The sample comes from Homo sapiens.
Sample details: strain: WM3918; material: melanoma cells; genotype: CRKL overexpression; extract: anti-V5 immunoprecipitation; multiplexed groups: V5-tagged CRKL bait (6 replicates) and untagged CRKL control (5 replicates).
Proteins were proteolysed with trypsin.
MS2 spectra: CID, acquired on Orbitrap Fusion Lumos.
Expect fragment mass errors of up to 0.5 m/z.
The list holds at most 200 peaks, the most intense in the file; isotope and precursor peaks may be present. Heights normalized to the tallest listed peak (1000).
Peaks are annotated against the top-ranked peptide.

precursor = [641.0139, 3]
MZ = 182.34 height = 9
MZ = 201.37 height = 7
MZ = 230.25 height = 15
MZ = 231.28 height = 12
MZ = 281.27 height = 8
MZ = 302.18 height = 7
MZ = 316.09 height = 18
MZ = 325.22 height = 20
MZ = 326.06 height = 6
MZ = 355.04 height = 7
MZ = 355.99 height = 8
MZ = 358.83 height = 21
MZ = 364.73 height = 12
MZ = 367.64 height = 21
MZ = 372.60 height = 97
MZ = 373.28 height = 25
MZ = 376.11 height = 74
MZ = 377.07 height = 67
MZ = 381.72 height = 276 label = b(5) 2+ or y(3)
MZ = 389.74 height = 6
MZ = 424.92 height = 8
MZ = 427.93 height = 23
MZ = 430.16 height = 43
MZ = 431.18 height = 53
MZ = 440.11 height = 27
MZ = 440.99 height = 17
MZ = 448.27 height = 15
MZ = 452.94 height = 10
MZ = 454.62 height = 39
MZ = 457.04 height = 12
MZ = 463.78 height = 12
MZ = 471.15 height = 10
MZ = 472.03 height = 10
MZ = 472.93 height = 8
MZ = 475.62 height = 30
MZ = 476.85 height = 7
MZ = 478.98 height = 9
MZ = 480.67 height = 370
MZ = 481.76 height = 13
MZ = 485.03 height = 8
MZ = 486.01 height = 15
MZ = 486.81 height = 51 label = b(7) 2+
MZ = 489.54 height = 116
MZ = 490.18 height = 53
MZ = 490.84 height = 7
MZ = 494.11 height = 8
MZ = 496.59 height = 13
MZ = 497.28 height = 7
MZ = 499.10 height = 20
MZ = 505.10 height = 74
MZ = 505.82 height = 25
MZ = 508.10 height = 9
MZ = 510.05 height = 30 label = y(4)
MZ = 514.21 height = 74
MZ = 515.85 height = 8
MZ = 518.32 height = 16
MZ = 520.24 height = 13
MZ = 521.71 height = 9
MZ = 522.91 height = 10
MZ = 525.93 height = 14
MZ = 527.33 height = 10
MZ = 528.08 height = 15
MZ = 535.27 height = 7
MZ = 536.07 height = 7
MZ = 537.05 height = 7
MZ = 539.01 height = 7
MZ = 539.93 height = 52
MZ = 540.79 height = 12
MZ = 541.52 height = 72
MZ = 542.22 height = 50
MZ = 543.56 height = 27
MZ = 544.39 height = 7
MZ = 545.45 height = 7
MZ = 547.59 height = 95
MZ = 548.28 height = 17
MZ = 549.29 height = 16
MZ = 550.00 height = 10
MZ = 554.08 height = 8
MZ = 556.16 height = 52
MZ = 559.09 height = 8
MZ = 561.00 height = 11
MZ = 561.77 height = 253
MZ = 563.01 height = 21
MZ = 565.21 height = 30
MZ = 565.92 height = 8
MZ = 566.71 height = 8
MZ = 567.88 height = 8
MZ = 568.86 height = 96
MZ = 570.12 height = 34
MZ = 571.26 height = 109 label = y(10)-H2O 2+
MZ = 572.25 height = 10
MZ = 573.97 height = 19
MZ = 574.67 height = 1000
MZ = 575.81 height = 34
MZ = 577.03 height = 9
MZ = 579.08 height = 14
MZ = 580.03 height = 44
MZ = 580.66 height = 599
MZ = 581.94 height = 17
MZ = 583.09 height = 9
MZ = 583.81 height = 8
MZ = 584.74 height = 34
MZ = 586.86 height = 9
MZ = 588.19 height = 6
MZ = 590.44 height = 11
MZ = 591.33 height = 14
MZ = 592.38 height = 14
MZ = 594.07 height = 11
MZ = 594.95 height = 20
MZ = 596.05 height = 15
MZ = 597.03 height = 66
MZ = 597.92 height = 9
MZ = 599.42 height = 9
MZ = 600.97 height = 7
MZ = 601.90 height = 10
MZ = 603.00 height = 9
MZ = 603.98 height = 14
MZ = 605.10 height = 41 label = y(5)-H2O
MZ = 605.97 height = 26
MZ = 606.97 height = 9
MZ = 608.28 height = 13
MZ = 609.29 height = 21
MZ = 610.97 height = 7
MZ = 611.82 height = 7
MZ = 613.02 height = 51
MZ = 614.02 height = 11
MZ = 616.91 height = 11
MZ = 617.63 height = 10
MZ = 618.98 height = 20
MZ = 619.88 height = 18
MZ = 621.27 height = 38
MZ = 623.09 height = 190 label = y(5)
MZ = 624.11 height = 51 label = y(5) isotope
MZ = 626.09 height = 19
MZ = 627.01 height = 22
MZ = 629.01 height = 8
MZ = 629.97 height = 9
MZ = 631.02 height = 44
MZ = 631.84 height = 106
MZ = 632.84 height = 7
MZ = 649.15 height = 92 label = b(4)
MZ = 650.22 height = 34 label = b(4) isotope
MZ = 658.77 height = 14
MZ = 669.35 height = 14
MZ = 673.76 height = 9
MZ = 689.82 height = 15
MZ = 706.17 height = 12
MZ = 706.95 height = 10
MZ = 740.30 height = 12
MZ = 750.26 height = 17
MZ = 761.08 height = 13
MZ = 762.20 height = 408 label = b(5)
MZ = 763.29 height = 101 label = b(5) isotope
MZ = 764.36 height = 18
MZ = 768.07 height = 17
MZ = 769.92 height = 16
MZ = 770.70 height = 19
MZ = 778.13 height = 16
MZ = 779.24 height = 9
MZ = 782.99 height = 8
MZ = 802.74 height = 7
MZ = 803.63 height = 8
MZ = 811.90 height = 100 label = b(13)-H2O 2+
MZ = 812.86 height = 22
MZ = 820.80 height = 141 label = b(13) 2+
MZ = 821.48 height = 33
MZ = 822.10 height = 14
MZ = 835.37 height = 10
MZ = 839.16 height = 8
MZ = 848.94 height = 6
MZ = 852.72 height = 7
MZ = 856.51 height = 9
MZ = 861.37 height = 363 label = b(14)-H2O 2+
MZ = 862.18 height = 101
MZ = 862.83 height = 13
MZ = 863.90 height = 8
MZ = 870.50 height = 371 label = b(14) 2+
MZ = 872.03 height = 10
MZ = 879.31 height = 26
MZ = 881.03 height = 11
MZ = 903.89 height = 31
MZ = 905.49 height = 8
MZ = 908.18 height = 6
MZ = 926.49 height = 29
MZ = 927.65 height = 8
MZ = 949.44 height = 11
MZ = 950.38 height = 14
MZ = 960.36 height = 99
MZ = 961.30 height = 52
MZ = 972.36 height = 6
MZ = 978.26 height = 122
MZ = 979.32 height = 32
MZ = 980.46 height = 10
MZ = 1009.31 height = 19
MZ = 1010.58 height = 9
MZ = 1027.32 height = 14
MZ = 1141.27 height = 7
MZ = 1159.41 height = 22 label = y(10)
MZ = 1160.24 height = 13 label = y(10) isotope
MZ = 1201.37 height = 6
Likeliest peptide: [TMT6plex]-FANSLPINDPLQTVY (prob. 80%); or something else (prob. 20%)
Precursor neutral mass: 1920.020 Da